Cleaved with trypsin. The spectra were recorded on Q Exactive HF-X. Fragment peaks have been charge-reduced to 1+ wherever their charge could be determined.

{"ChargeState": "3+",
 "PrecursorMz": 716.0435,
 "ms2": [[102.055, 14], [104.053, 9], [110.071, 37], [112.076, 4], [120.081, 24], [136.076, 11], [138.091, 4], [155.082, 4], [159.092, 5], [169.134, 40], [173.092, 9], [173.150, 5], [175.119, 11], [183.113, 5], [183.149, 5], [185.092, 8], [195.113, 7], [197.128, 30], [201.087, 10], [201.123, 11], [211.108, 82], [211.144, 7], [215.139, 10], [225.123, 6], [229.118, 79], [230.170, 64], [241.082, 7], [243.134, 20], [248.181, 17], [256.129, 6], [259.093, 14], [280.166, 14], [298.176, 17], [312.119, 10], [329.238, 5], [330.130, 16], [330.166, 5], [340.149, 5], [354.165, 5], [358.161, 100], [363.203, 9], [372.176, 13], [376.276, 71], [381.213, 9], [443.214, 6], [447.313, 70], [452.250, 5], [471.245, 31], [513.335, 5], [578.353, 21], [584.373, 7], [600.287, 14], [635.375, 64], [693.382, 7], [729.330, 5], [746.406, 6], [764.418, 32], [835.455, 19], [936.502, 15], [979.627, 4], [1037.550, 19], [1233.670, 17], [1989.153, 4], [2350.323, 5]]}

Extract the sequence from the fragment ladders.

The 3+ precursor at m/z 716.0435 corresponds to a neutral mass of 2145.109 Da.

We read the y series from the C-terminus, starting from water plus a proton (19.018):
y1 376.276: +357.258 = K(+229.16)
y2 447.313: +71.037 = A
y3 578.353: +131.040 = M
y4 635.375: +57.022 = G
y5 764.418: +129.043 = E
y6 835.455: +71.037 = A
y7 936.502: +101.047 = T
y8 1037.550: +101.048 = T
y10 1233.670: +196.120 = a gap (could be P + V, in either order)
From the final y ion to the full peptide (MH+): 912.45 = a stretch that the mass alone does not identify

b series, N-terminal residue first, counted from a proton (1.007):
b2 229.118: +228.111 = a gap (could be D + L/I, or E + V, or M + P, in either order)
b3 358.161: +129.043 = E
b4 471.245: +113.084 = L/I
b5 600.287: +129.042 = E
b6 729.330: +129.043 = E

Given the precursor mass, the b ion at 729.330 and the y ion at 1233.670 break bonds that are 184.12 apart: a gap (could be A + L/I, in either order)

The steps fix (228.111 Da)ELEE(184.12 Da)(196.120 Da)TTAEGMAK[TMT6plex], where a mass stands for residues that they leave open. Each L may be isoleucine.

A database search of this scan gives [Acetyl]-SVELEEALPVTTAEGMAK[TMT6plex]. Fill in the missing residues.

[Acetyl]-SV accounts for the 228.111 gap (calc. 228.111).
AL accounts for the 184.12 gap (calc. 184.121).
PV accounts for the 196.120 gap (calc. 196.121).
Its calculated mass is 2145.108 Da, and the precursor gives 2145.109.

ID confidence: very strong, 99%
Fragment assignments:
ion	m/z
a1	102.06
imm M	104.05
int. TA-18	155.08
int. PV-28	169.13
int. TA	173.09
int. LP-28	183.15
int. PV	197.13
int. EA	201.09
a2	201.12
b2-18	211.11
int. LP	211.14
int. EL-28	215.14
int. EL-18	225.12
b2	229.12
intact tag	230.17
int. EE-18	241.08
int. EL	243.13
int. EE	259.09
int. PVT-18	280.17
int. PVT	298.18
int. EEA-18	312.12
int. EEA	330.13
a3	330.17
b3-18	340.15
int. ELE-18	354.17
b3	358.16
int. ELE	372.18
y1	376.28
int. LEEA	443.21
y2	447.31
b4	471.25
y3	578.35
b5	600.29
y4	635.38
b6	729.33
y5-18	746.41
y5	764.42
y6	835.46
y7	936.50
y8	1037.55
y10	1233.67